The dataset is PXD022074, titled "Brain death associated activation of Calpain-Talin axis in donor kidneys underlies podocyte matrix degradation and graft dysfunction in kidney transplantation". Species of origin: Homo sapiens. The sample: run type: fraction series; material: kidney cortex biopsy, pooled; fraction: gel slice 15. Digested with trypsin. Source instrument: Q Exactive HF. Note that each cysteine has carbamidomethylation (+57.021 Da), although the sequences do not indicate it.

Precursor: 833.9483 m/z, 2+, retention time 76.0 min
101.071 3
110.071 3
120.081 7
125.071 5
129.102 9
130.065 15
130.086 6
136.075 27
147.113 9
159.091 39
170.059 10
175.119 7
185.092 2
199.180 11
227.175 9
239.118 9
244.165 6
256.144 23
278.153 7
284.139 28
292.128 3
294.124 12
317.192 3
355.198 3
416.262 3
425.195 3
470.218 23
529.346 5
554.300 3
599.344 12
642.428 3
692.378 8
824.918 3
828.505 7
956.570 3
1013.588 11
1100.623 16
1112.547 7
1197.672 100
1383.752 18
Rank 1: WPWPSGGAWLLVAAR
Probability correct: 0.99
Calculated mass: 1665.8780 Da
Precursor error: +2.4 ppm
Bonds covered: 11 of 14
Protein: 11-beta-hydroxysteroid dehydrogenase type 2 (HSD11B2, P80365)
Protein's organism: Homo sapiens
Order taken from the database: W1-P2, G7-A8
Annotation: [(159.091, "imm(W)"), (175.119, "y1"), (185.092, "int PS"), (199.180, "int LL-CO"), (227.175, "int LL"), (256.144, "a2"), (284.139, "b2"), (317.192, "y3"), (416.262, "y4"), (470.218, "b3"), (529.346, "y5"), (599.344, "y12^2+"), (642.428, "y6"), (692.378, "y13^2+"), (828.505, "y7"), (956.570, "y9"), (1013.588, "y10"), (1100.623, "y11"), (1197.672, "y12"), (1383.752, "y13")]